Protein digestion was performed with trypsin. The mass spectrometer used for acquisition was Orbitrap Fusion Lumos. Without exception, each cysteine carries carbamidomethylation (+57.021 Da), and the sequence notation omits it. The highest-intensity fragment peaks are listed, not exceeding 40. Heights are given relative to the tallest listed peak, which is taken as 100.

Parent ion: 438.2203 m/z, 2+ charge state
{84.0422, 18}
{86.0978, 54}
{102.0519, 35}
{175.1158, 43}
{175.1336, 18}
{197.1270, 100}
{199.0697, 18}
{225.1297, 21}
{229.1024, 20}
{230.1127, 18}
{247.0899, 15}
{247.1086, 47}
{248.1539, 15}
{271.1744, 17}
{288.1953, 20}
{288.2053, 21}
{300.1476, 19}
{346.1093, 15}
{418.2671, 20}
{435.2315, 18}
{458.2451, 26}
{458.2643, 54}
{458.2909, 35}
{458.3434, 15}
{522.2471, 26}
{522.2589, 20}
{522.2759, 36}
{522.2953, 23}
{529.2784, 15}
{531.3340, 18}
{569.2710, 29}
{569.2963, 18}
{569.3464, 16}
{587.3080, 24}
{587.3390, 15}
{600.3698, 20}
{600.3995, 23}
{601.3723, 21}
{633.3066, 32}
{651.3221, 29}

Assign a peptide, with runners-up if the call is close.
{"[Gln->pyro-Glu]-QLESM[Oxidation]IR": 0.99}

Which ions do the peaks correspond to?
* 175.1158 = y1
* 288.2053 = y2
* 435.2315 = y3
* 522.2759 = y4
* 651.3221 = y5
* 225.1297 = b2
* 271.1744 = y2-17
* 633.3066 = y5-18
* 84.0422 = a1
* 197.1270 = a2
* 86.0978 = imm(L/I)

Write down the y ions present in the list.
y1, y2, y3, y4 and y5.

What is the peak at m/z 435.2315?
m/z 435.2315 is labelled y3, which refers to the last 3 residues (MIR), charge 1+.